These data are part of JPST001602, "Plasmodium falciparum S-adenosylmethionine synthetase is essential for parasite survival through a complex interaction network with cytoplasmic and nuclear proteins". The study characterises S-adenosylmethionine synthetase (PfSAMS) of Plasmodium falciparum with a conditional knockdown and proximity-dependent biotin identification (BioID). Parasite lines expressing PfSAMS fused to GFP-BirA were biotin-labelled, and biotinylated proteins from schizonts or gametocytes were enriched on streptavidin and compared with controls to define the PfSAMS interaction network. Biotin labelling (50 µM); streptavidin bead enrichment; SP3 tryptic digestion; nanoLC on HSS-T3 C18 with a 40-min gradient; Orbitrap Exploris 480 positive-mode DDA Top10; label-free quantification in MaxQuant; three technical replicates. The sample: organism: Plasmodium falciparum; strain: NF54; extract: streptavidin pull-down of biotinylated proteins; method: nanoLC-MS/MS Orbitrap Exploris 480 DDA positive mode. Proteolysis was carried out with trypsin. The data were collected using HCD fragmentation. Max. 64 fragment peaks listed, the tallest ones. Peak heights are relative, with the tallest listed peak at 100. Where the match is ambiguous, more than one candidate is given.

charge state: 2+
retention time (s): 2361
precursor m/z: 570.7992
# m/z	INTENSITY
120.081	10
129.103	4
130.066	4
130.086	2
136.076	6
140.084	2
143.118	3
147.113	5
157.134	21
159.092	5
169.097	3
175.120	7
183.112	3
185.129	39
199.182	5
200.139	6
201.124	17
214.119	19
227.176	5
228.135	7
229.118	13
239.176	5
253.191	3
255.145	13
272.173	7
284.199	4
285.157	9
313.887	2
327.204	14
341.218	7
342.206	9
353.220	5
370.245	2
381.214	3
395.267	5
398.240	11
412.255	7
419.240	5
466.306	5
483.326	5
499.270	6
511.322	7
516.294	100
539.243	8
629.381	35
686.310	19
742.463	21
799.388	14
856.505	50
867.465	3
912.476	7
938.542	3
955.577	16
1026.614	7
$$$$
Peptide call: DIILFGC[Carbamidomethyl]FR
Estimated probability: 99%
Mods: carbamidomethylation on C7
Formula: C53H81N13O13S
Monoisotopic mass: 1139.5798 Da
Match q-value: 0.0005
Precursor neutral mass: 1139.584 Da
Stretches of unproven order: D1-I2, G6-F8
Interpreted peaks:
120.081 imm. F
175.120 y1
201.124 a2
229.118 b2
342.206 b3
539.243 y4
686.310 y5
799.388 y6
912.476 y7
Likely interfering peptide: LAVNLIPFPR, charge 2, m/z 570.35; its peaks: b2 185.129, y2 272.173, b3 284.199, b4 398.240, y3 419.240, b5 511.322, y4 516.294, y5 629.381, y6 742.463, y7 856.505, y8 955.577, y9 1026.614